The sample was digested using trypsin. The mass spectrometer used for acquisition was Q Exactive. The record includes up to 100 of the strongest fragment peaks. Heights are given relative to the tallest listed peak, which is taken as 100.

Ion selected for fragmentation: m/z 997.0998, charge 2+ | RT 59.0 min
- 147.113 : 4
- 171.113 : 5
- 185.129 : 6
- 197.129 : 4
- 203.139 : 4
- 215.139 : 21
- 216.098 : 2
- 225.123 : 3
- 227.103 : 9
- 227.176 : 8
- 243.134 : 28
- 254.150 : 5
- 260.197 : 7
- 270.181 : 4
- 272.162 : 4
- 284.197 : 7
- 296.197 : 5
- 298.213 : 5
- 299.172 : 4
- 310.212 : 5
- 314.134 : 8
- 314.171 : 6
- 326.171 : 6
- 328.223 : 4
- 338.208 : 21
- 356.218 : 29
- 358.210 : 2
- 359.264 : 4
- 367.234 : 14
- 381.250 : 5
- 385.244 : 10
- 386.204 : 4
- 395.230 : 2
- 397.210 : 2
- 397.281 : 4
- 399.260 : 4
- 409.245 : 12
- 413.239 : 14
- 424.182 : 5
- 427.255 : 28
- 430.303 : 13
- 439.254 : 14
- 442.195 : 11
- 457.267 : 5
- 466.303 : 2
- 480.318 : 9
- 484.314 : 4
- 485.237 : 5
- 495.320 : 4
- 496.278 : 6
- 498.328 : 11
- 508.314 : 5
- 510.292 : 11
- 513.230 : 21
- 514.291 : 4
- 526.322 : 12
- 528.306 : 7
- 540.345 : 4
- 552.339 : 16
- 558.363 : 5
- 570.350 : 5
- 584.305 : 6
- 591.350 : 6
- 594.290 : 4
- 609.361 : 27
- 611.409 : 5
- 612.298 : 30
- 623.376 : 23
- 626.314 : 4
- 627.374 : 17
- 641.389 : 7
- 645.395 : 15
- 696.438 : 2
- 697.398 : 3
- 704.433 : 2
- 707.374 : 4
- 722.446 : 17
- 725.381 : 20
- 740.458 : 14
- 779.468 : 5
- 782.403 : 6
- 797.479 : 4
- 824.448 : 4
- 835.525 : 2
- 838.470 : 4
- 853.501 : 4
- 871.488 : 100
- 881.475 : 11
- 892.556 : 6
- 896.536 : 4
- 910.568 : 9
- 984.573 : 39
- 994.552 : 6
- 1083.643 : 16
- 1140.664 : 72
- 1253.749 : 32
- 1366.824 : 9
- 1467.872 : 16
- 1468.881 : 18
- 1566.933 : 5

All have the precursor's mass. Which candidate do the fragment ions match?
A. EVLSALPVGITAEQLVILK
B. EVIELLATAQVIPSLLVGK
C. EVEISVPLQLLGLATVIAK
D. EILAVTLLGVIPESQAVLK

EILAVTLLGVIPESQAVLK, choice D. Matching b and y ions: 2 for A, 1 for B, 2 for C and 21 for D.

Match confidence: firm
Marked peaks: y1 at 147.113; AV internal at 171.113; LA internal at 185.129; a2 at 215.139; SQ internal at 216.098; b2-H2O at 225.123; PE internal at 227.103; IL internal at 227.176; b2 at 243.134; AVT-H2O internal at 254.150; y2 at 260.197; LGV internal at 270.181; AVT internal at 272.162; LAV internal at 284.197; ILA internal at 298.213; QAV internal at 299.172; VIP internal at 310.212; PES internal at 314.134; a3 at 328.223; b3-H2O at 338.208; b3 at 356.218; y3 at 359.264; GVIP internal at 367.234; LAVT internal at 385.244; SQAV internal at 386.204; ILAV internal at 397.281; a4 at 399.260; b4-H2O at 409.245; b4 at 427.255; y4 at 430.303; VIPE internal at 439.254; PESQ internal at 442.195; a5 at 498.328; b5-H2O at 508.314; PESQA internal at 513.230; b5 at 526.322; y5 at 558.363; b6-H2O at 609.361; PESQAV internal at 612.298; b6 at 627.374; y6 at 645.395; b7-H2O at 722.446; b7 at 740.458; b8-H2O at 835.525; y8 at 871.488; b9-H2O at 892.556; b9 at 910.568; y9 at 984.573; y10 at 1083.643; y11 at 1140.664; y12 at 1253.749; y13 at 1366.824; y14 at 1467.872; y14 iso1 at 1468.881; y15 at 1566.933